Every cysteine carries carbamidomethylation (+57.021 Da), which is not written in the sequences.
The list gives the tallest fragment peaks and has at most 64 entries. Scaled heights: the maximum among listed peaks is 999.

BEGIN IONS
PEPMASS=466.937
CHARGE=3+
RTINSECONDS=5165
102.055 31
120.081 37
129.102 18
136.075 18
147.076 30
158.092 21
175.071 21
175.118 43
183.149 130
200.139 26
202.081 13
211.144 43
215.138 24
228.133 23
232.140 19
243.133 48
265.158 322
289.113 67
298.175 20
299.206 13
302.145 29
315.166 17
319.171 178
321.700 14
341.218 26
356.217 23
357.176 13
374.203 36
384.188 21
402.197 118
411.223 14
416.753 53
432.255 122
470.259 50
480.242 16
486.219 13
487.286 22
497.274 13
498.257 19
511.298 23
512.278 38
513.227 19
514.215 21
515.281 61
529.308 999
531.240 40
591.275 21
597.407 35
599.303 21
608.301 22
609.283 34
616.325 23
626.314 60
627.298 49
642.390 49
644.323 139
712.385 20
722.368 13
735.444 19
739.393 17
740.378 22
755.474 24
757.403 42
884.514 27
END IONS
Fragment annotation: 175.118 [y1 +R] | 232.140 [y2 +G] | 319.171 [y3 +S] | 432.255 [y4 +I] | 529.308 [y5 +P] | 265.158 [y5^2+] | 642.390 [y6 +L] | 321.700 [y6^2+] | 755.474 [y7 +I] | 884.514 [y8 +E] | 175.071 [b2 +SS] | 289.113 [b3 +N] | 402.197 [b4 +L] | 515.281 [b5 +I] | 644.323 [b6 +E] | 757.403 [b7 +I] | 158.092 [y1-NH3] | 302.145 [y3-NH3] | 511.298 [y5-H2O] | 512.278 [y5-NH3] | 384.188 [b4-H2O] | 497.274 [b5-H2O] | 498.257 [b5-NH3] | 626.314 [b6-H2O] | 627.298 [b6-NH3] | 739.393 [b7-H2O] | 740.378 [b7-NH3] | 147.076 [a2] | 374.203 [a4] | 487.286 [a5] | 616.325 [a6] | 183.149 [internal LP-CO] | 200.139 [internal NL-CO] | 202.081 [internal SN] | 211.144 [internal LP] | 215.138 [internal IE-CO] | 228.133 [internal NL] | 243.133 [internal IE] | 298.175 [internal PIS] | 315.166 [internal SNL] | 341.218 [internal NLI] | 356.217 [internal LIE] | 470.259 [internal NLIE] | 102.055 [immonium E]
Call: SSNLIEILPISGR (firm, 99%)
Modifications: none
Chemical formula: C61H107N17O20
Calculated monoisotopic mass: 1397.7878 Da
Matched intensity: 87%
Backbone bonds with an ion: 11 of 12
Order not fixed by the main ion series: none

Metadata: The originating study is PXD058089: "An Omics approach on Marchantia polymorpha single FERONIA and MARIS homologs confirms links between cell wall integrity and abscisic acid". The sample derives from Marchantia polymorpha. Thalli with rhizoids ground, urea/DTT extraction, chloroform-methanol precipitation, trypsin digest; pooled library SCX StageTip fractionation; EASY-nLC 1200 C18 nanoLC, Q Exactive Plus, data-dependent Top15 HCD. Sample conditions: run type: fraction series; material: thallus with rhizoids; pooled conditions: Tak-1, Tak-2, Mpfer-1, Mpmri-1; extract: strong cation exchange fractionation; fraction: SCX fraction 8. Cleavage enzyme: trypsin. Spectra were recorded on Q Exactive Plus using HCD fragmentation.